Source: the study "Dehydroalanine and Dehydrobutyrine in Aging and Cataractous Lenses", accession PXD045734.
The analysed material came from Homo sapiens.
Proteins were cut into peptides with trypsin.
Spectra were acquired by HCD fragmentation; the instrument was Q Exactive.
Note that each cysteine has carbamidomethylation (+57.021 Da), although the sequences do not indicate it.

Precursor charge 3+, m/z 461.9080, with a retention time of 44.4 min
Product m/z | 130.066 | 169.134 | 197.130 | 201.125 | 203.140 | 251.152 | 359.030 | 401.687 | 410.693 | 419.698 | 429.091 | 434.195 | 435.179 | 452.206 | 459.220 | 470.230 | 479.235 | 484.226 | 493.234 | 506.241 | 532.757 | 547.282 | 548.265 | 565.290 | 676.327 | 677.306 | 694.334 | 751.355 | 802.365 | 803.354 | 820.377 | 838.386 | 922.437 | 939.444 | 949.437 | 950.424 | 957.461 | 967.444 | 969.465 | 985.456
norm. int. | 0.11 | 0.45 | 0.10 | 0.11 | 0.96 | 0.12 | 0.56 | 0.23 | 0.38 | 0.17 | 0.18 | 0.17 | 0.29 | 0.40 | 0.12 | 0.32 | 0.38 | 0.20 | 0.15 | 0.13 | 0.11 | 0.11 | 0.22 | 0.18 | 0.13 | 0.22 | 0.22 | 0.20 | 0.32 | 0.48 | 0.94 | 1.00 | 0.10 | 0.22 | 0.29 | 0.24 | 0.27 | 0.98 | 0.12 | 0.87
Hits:
- QWHLEGSFPVLA, probability 0.99
Molecular formula: C66H94N16O17; Precursor mass error: +2.8 ppm; Intensity explained: 69%; Bonds covered: 7 of 11; Protein match: Beta-crystallin B1 (CRYBB1, P53674); Location: 236-247; Organism: Homo sapiens; Termini: one end was not made by the enzyme
Peak annotations: {"169.134": "PV-CO internal", "197.130": "PV internal", "203.140": "y2", "251.152": "HL internal", "410.693": "b7-H2O²⁺", "419.698": "b7²⁺", "434.195": "b3-H2O", "435.179": "b3-NH3", "452.206": "b3", "484.226": "b8-H2O²⁺", "493.234": "b8²⁺", "532.757": "b9-H2O²⁺", "547.282": "b4-H2O", "548.265": "b4-NH3", "565.290": "b4", "676.327": "b5-H2O", "677.306": "b5-NH3", "694.334": "b5", "751.355": "b6", "820.377": "b7-H2O", "838.386": "b7", "957.461": "a8", "967.444": "b8-H2O", "985.456": "b8"}